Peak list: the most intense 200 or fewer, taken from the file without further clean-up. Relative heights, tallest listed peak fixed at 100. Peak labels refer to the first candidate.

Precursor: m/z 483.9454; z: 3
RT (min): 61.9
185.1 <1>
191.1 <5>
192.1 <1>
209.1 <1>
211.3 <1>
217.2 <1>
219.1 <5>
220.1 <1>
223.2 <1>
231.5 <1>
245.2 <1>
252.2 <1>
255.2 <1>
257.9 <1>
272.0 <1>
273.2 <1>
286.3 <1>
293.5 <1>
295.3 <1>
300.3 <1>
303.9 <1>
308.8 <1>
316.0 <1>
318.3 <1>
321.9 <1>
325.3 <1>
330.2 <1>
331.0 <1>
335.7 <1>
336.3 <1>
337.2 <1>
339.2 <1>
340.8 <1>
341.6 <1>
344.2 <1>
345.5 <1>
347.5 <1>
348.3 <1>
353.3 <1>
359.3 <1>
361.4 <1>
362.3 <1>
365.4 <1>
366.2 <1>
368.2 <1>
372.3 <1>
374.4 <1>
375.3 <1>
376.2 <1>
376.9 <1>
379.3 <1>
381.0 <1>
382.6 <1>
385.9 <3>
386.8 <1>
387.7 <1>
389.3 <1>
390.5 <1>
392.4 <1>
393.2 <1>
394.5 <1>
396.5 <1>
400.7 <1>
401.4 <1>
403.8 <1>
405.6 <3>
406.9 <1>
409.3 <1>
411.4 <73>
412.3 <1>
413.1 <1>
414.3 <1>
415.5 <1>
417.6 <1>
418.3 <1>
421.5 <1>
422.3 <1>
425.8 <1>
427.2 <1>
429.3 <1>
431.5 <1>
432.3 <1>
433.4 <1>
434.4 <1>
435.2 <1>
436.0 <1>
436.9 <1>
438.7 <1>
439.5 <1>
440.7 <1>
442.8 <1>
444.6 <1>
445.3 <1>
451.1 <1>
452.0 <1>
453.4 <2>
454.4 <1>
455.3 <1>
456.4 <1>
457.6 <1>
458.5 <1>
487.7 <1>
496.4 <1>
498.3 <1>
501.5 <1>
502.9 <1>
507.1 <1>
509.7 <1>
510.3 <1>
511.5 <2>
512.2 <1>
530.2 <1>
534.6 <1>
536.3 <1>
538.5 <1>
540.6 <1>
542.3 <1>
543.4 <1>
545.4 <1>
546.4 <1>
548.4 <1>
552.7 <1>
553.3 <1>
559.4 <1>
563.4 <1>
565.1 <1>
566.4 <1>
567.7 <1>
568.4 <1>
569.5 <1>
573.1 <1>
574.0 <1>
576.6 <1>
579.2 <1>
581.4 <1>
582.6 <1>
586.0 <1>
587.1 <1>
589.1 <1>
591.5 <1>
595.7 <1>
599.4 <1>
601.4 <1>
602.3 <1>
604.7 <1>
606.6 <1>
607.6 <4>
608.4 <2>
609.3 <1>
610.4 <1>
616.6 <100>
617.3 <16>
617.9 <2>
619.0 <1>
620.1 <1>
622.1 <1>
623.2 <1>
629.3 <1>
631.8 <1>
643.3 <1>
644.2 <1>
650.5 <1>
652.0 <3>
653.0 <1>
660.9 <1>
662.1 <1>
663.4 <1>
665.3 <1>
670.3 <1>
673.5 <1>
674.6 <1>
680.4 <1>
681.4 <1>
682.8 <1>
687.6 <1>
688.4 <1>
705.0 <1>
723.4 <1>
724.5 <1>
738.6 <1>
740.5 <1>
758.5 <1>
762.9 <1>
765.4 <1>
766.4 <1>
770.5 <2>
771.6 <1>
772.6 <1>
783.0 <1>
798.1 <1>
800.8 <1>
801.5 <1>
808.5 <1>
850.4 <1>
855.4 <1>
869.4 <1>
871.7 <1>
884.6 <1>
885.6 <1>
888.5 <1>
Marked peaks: y8^2+ at 385.9 | y10^2+ at 511.5 | y12^2+ at 616.6 | y12^3+ at 411.4 | y13^2+ at 652.0 | b2 at 219.1 | y12-H2O^2+ at 607.6 | a2 at 191.1
Best hit: FAPLHNPGALATIK
P(correct): 99%
Competing matches: none close
Modified residues: none | Formula: C68H108N18O17 | Bonds covered: 4 of 13 | Protein match: Acetate kinase (ackA, Q600F0) | Position in protein: 118-131 | Taxon: Mesomycoplasma hyopneumoniae | Order not fixed by the main ion series: P3-L4, H5-N6, P7-K14

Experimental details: The study covers Mesomycoplasma hyopneumoniae 232 and Mycoplasma feriruminatoris. Experimental condition: strain: 232; material: cells; medium: Hayflick medium without glucose with 0.5% sodium pyruvate; time: 48 h growth. Proteins were cut into peptides with trypsin. Instrument: LTQ Orbitrap Velos; fragmentation: CID. Low-resolution MS/MS; allow 0.5 m/z on fragment masses.